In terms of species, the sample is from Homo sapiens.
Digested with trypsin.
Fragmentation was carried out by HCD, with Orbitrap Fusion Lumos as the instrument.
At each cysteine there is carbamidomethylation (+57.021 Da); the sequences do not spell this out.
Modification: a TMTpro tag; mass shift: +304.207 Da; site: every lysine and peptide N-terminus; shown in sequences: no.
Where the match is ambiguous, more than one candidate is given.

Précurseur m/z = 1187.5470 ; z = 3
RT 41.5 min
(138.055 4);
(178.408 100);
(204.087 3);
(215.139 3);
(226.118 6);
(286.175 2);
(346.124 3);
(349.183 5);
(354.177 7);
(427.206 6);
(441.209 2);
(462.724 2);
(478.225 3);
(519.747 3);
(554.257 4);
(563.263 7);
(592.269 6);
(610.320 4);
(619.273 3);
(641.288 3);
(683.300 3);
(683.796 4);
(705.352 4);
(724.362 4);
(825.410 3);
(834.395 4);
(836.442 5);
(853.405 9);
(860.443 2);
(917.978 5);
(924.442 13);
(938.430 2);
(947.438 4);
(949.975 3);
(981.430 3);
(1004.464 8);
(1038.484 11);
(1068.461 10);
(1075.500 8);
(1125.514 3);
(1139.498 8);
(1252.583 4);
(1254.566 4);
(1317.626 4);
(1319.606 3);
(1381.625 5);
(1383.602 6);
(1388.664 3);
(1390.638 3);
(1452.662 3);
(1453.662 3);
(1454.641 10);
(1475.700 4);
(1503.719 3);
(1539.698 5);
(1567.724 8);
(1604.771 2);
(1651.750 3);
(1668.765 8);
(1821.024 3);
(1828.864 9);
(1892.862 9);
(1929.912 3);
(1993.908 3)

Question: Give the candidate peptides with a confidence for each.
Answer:
1. SM(+15.99)ANEANSEEAITPQQSAELASM(+15.99)ELNESSR, probability 0.99

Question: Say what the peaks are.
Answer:
286.175: internal AIT
346.124: internal SEE
349.183: y3
354.177: internal PQQ
441.209: internal PQQS
478.225: y4
592.269: y5
610.320: b3
641.288: internal PQQSAE
705.352: y6
724.362: b4
825.410: a5
834.395: y7
853.405: b5
860.443: b6-CH4SO
924.442: b6
938.430: y17-NH3²⁺
981.430: y8
1004.464: y9-CH4SO
1038.484: b7
1068.461: y9
1075.500: y10-CH4SO
1125.514: b8
1139.498: y10
1252.583: y11
1254.566: b9
1317.626: y12-CH4SO
1319.606: b10-CH4SO
1381.625: y12
1383.602: b10
1388.664: y13-CH4SO
1390.638: b11-CH4SO
1452.662: y13
1453.662: y13 iso1
1454.641: b11
1475.700: y14-CH4SO
1503.719: b12-CH4SO
1539.698: y14
1567.724: b12
1604.771: b13-CH4SO
1651.750: b13-NH3
1668.765: b13
1828.864: y17-CH4SO
1892.862: y17
1929.912: y18-CH4SO
1993.908: y18

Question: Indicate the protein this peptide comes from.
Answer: Nuclear receptor corepressor 2 (NCOR2, Q9Y618), residues 585 to 614.

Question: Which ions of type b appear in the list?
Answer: b3, b4, b5, b6, b7, b8, b9, b10, b11, b12 and b13.